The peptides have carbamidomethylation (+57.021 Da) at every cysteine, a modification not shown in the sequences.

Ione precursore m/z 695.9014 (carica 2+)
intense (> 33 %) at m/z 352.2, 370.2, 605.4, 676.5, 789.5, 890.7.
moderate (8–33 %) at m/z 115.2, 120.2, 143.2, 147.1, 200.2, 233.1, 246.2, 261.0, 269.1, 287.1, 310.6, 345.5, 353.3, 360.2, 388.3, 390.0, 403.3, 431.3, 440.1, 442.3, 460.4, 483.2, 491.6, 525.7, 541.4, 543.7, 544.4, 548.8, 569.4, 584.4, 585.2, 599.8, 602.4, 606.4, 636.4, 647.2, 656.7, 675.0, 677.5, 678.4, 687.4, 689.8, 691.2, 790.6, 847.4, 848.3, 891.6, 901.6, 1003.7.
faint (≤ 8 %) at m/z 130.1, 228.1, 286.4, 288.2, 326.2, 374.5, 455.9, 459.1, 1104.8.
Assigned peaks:
676.5 y6
890.7 y8
370.2 b4-H2O
605.4 y5
789.5 y7
677.5 y6 iso1
115.2 a1
1003.7 y9
200.2 b2
143.2 b1
483.2 b5-H2O
891.6 y8 iso1
584.4 b6-H2O
606.4 y5 iso1
269.1 b3-H2O
360.2 a4
388.3 b4
287.1 b3
602.4 b6
147.1 y1
246.2 y2
790.6 y7 iso1
130.1 y1-NH3
228.1 y2-H2O
1104.8 y10
Rank 1: [+43.0058]-VGSTLTIAPYVVK (0.90)
Formula: C64H107N15O19; Calculated monoisotopic mass: 1389.7868 Da; Matched intensity: 59%; Cleavages seen: 10 of 12; Order not shown by the fragments: P9-V11

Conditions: Derived from Methylorubrum extorquens PA1. Sample details: strain: PA1; material: bacterial cells; setting: in planta (Arabidopsis thaliana phyllosphere). Proteolytic enzyme: trypsin. MS/MS on Orbitrap Fusion, fragmentation by HCD. Low-resolution MS/MS; allow 0.5 m/z on fragment masses.